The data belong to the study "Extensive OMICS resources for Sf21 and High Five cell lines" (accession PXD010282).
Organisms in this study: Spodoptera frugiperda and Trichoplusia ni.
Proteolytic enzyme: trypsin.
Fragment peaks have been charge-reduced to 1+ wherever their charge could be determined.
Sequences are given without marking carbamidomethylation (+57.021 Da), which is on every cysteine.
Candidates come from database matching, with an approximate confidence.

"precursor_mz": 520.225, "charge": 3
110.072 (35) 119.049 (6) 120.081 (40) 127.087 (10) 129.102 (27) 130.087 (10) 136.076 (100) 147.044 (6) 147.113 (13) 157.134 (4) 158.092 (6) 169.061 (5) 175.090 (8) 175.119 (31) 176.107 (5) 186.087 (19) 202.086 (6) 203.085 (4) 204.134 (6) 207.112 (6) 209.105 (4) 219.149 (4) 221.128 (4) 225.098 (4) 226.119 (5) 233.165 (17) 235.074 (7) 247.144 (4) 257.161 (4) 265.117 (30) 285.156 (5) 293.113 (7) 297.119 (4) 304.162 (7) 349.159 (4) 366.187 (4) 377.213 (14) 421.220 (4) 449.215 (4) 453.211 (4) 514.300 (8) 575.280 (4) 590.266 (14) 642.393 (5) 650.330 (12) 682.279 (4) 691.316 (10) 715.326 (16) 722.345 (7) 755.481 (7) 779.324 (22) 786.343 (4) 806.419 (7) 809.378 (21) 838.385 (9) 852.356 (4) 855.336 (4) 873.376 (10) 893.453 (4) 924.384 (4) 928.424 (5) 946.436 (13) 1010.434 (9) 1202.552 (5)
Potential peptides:
- YEANAHSFM[Oxidation]DTTR	confident, 99%
Chemical formula: C65H95N19O24S
Calculated mass: 1557.6518 Da
Explained intensity: 52%
Backbone bonds with an ion: 6 of 12
Precursor neutral mass: 1557.653 Da
Identified fragments:
  136.076 immonium Y
  120.081 immonium F
  110.072 immonium H
  175.119 y1
  265.117 a2
  809.378 y7-CH4SO
  186.087 AN internal
  377.213 y3
  946.436 y8-CH4SO
  873.376 y7
  1010.434 y8
  293.113 b2
  722.345 y6-CH4SO
  158.092 y1-NH3
  1202.552 y11-CH4SO
  209.105 AH internal
  225.098 HS internal
  786.343 y6
  575.280 y5-CH4SO